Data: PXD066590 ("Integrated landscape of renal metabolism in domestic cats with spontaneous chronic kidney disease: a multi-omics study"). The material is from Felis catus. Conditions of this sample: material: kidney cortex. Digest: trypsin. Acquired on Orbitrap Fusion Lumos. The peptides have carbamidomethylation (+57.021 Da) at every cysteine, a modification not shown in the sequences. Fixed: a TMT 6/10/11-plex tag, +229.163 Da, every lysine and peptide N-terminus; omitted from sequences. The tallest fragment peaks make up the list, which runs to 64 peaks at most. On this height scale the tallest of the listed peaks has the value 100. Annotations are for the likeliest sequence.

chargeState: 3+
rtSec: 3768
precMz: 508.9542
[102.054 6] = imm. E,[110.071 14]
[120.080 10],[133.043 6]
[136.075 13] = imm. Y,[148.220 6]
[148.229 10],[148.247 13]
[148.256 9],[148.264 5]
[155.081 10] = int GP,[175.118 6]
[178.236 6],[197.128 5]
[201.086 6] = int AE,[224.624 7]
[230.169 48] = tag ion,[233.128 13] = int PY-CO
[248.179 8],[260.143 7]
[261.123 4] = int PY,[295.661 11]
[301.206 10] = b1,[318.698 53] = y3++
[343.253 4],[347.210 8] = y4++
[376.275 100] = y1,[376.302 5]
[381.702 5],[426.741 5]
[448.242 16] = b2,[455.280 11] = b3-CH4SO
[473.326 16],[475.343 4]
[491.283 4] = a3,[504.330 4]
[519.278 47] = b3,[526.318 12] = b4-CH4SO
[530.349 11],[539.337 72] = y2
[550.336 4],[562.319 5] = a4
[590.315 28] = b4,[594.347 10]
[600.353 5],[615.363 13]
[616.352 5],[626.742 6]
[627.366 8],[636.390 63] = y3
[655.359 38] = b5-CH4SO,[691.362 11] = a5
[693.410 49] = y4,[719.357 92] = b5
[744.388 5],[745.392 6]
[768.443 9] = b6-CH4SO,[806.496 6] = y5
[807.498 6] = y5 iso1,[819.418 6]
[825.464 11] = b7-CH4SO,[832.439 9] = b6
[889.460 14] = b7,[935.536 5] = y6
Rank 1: AM[Oxidation]AAELGPYK
Certainty: secure
Could also be: -
Modifications: oxidation on M2; Mass error: -1.0 ppm; Share of listed intensity explained: 76%; Cleavages seen: 9 of 9; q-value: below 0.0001; Neutral mass: 1523.841 Da; Stretches of unproven order: none